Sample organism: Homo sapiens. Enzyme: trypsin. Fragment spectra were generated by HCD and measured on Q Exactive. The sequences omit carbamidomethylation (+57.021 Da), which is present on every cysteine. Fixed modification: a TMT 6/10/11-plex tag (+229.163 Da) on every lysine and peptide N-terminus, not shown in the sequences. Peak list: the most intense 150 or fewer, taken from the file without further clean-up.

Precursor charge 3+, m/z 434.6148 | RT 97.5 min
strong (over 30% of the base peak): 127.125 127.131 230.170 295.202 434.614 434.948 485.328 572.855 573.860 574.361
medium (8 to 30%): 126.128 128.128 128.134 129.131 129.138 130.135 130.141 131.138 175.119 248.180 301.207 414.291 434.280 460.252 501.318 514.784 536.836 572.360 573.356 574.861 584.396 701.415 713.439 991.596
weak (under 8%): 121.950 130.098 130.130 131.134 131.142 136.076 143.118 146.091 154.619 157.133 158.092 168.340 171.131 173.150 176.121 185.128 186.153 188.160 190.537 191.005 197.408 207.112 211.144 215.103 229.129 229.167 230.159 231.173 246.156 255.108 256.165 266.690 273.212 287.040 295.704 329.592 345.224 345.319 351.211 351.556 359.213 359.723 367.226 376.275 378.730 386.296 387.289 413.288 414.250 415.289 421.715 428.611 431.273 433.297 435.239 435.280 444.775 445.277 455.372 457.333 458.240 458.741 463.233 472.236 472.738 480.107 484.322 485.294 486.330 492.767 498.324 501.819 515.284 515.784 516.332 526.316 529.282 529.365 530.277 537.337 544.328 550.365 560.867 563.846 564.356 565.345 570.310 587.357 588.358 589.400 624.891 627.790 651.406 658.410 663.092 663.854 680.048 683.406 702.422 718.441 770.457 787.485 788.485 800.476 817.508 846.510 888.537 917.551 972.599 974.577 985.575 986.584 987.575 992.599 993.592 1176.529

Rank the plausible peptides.
1. ALAVEGKR [0.99]

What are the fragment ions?
175.119 [y1], 266.690 [y2²⁺], 589.400 [y3], 295.202 [y3²⁺], 718.441 [y4], 359.723 [y4²⁺], 817.508 [y5], 888.537 [y6], 444.775 [y6²⁺], 501.318 [y7²⁺], 301.207 [b1], 414.291 [b2], 485.328 [b3], 584.396 [b4], 713.439 [b5], 770.457 [b6], 158.092 [y1-NH3], 701.415 [y4-NH3], 351.211 [y4-NH3²⁺], 800.476 [y5-NH3], 273.212 [a1], 386.296 [a2], 457.333 [a3], 428.611 [precursor-H2O³⁺], 434.614 [precursor³⁺], 157.133 [int. LA-CO], 185.128 [int. LA], 387.289 [int. GK-CO], 415.289 [int. GK], 526.316 [int. EGK-H2O], 544.328 [int. EGK], 230.170 [intact tag], 126.128 [reporter ion], 127.125 [reporter ion], 127.131 [reporter ion], 128.128 [reporter ion], 128.134 [reporter ion], 129.131 [reporter ion], 129.138 [reporter ion], 130.130 [reporter ion], 130.135 [reporter ion], 130.141 [reporter ion], 131.134 [reporter ion], 131.138 [reporter ion], 131.142 [reporter ion], 176.121 [y1+i], 231.173 [intact tag+i], 295.704 [y3²⁺+i], 434.948 [precursor³⁺+i], 435.280 [precursor³⁺+2i], 445.277 [y6²⁺+i], 486.330 [b3+i], 501.819 [y7²⁺+i], 702.422 [y4-NH3+i]